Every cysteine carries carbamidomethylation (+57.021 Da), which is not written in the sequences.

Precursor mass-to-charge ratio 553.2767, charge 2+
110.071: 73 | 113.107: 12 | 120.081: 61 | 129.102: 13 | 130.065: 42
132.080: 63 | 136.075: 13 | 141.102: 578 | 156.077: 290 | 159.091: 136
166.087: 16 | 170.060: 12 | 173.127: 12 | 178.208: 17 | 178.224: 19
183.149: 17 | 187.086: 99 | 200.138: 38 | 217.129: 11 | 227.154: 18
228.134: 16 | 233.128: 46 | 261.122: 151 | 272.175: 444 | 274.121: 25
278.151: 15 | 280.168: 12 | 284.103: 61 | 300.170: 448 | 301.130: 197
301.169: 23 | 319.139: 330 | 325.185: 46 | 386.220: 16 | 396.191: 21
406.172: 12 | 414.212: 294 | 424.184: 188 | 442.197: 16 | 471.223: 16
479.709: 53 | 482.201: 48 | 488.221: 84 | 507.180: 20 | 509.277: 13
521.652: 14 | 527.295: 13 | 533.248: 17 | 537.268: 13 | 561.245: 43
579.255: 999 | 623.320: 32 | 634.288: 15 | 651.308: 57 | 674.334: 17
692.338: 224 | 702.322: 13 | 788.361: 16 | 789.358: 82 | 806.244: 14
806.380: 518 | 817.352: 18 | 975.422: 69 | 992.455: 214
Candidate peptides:
* IWNLPYYH - very strong
Modified residues: none; Chemical formula: C56H72N12O12; Explained intensity: 76%; Cleavages seen: 7 of 7; Neutral mass: 1104.539 Da; Peptide ends: one end was not made by the enzyme; Order taken from the database: none
Fragment ions: 110.071 (immonium H), 136.075 (immonium Y), 156.077 (y1), 159.091 (immonium W), 200.138 (int. NL-CO), 228.134 (int. NL), 233.128 (int. PY-CO), 261.122 (int. PY), 272.175 (a2), 300.170 (b2), 301.130 (y2-H2O), 319.139 (y2), 325.185 (int. NLP), 386.220 (a3), 414.212 (b3), 424.184 (int. PYY), 482.201 (y3), 488.221 (y7-NH3 2+), 527.295 (b4), 537.268 (int. LPYY), 561.245 (y4-H2O), 579.255 (y4), 692.338 (y5), 789.358 (y6-NH3), 806.380 (y6), 992.455 (y7)

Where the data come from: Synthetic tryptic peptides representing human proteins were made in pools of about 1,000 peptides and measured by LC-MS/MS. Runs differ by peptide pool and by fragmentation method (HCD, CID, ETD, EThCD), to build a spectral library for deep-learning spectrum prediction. Conditions of this sample: run type: standard; material: synthetic tryptic peptide pool. The fragmentation method was HCD, and the measurements were made on Orbitrap Fusion ETD. Source: synthetic peptides.